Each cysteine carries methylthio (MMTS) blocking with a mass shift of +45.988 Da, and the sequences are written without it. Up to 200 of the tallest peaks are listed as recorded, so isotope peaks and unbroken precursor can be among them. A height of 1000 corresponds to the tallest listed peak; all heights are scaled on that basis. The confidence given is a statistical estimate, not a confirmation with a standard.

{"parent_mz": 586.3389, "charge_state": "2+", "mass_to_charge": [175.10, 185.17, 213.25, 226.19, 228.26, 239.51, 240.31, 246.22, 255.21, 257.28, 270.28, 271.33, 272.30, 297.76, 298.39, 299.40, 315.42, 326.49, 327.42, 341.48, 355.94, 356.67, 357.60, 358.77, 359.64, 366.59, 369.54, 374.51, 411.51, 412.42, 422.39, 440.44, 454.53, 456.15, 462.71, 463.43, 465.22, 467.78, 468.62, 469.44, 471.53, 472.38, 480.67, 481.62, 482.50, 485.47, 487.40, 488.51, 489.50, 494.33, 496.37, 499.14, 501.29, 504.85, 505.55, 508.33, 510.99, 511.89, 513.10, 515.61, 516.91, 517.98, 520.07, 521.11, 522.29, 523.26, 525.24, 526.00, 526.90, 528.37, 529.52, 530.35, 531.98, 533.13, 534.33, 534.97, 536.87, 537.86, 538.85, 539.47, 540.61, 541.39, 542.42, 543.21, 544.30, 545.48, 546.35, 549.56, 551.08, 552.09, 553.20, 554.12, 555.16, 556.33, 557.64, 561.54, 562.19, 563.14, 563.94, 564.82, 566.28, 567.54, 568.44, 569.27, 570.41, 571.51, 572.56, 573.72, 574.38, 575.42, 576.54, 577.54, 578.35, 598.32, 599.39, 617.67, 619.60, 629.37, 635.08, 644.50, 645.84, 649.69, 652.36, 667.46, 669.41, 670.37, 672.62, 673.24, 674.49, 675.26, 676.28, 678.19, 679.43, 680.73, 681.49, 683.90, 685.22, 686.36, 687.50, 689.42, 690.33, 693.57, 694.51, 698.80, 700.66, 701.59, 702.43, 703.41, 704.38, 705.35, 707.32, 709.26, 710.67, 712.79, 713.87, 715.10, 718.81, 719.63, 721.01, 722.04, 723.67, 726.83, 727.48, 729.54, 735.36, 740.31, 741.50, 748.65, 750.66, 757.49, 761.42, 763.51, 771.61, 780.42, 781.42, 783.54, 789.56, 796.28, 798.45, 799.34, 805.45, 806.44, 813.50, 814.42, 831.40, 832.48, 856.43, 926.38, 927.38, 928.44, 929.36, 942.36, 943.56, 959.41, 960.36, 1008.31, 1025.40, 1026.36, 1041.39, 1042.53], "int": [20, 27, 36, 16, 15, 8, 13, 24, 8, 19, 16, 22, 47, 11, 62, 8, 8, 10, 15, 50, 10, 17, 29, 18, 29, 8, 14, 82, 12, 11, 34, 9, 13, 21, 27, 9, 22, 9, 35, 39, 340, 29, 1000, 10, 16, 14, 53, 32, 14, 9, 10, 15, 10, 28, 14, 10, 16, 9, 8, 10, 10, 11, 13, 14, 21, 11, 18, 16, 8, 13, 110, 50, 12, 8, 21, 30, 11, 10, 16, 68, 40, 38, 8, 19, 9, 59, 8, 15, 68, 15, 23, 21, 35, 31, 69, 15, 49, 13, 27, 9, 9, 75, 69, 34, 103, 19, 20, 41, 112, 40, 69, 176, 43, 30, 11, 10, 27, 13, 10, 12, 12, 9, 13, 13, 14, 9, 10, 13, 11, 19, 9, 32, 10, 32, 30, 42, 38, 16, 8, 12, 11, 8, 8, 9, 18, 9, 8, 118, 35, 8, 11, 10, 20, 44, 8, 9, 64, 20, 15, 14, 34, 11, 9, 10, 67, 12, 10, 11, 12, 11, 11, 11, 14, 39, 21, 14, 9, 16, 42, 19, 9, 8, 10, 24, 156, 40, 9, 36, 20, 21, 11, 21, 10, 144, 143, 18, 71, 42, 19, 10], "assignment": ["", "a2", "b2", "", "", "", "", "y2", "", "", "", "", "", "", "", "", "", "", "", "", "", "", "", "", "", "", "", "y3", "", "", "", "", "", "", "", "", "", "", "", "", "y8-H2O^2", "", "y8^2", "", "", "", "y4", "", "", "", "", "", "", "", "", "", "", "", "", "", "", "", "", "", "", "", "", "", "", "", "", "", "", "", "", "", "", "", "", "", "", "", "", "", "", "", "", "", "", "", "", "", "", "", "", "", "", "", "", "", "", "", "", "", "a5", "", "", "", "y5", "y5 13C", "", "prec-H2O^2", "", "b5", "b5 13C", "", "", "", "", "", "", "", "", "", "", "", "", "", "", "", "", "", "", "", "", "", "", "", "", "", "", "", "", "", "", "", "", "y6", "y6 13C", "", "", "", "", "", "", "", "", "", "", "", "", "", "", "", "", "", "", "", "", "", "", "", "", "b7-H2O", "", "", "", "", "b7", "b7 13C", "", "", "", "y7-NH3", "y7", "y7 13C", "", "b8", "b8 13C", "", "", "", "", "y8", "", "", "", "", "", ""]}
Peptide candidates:
#1 LVQQESIQVK | 0.99
PTMs: none; Formula: C51H90N14O17; Calculated monoisotopic mass: 1170.6608 Da; Mass error: +2.1 ppm; Explained intensity: 42%; Cleavages seen: 7 of 9; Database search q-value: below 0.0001; Protein: non-specific serine/threonine protein kinase (BEMITA_LOCUS3582, A0A9P0G4C6); Protein positions: 5145-5154; Taxon: Bemisia tabaci

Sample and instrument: The biological material was derived from Bemisia tabaci. Sample details: material: whole adult insects; medium: cotton seedlings. Digest: trypsin. Mass spectrometer used: LTQ Orbitrap Velos. Low-resolution MS/MS; allow 0.5 m/z on fragment masses.